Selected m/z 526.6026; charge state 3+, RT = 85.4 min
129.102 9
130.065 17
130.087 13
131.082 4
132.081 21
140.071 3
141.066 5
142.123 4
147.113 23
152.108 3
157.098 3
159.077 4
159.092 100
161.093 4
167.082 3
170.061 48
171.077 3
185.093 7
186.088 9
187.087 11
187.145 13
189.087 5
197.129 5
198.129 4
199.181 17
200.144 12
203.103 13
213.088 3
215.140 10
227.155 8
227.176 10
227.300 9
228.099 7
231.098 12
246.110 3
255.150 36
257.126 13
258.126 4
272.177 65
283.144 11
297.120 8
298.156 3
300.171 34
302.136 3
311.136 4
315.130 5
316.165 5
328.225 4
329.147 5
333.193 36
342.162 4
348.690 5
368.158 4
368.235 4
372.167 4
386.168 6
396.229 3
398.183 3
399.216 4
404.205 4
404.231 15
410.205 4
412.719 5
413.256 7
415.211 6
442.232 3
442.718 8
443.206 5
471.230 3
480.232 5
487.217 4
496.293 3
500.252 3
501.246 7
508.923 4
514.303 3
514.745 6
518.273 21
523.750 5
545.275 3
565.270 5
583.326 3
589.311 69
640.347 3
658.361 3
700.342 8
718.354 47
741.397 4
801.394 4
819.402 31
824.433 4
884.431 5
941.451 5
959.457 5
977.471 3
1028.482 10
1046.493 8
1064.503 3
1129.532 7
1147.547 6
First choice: WLLTSGTTEANAWK
Estimated confidence: 99%
Modifications: none
Matched intensity: 70%
Bonds covered: 12 of 13
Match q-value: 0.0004
Species: Streptomyces avidinii
Observed mass: 1576.786 Da
Specificity: one end was not made by the enzyme
Peak annotations:
- 129.102: y1-H2O
- 130.087: y1-NH3
- 131.082: int. GT-CO
- 141.066: int. GT-H2O
- 147.113: y1
- 159.077: int. GT
- 159.092: imm. W
- 161.093: int. TS-CO
- 171.077: int. TS-H2O
- 185.093: int. TT-H2O
- 186.088: int. AN
- 187.145: int. LT-CO
- 189.087: int. TS
- 197.129: int. LT-H2O
- 199.181: int. LL-CO
- 203.103: int. TT
- 213.088: int. TE-H2O
- 215.140: int. LT
- 227.176: int. LL
- 228.099: int. TSG-H2O
- 231.098: int. TE
- 246.110: int. TSG
- 257.126: int. ANA
- 258.126: int. AW
- 272.177: a2
- 297.120: int. EAN-H2O
- 300.171: b2
- 302.136: int. TEA
- 315.130: int. EAN
- 316.165: y2-NH3
- 328.225: int. LLT
- 333.193: y2
- 372.167: int. NAW
- 386.168: int. EANA
- 404.231: y3
- 410.205: y7++
- 413.256: b3
- 443.206: int. ANAW
- 480.232: y9-H2O++
- 496.293: b4-H2O
- 501.246: y4-NH3
- 514.303: b4
- 518.273: y4
- 523.750: y10-H2O++
- 583.326: b5-H2O
- 589.311: y5
- 640.347: b6-H2O
- 658.361: b6
- 700.342: y6-H2O
- 718.354: y6
- 741.397: b7-H2O
- 801.394: y7-H2O
- 819.402: y7
- 959.457: y9-H2O
- 977.471: y9
- 1046.493: y10-H2O
- 1064.503: y10
- 1147.547: y11-H2O

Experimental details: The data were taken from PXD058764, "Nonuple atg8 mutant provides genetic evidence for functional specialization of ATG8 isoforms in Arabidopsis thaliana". The sample is from Arabidopsis thaliana. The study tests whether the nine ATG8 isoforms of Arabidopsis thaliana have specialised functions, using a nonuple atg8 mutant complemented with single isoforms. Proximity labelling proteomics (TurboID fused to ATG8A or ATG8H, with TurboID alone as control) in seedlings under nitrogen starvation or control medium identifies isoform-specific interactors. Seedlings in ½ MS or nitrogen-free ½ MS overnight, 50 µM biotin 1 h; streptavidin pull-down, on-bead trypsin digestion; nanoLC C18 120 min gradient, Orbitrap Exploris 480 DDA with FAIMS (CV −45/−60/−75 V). Enzyme used for proteolysis: trypsin. Data were collected with HCD fragmentation on Orbitrap Exploris 480.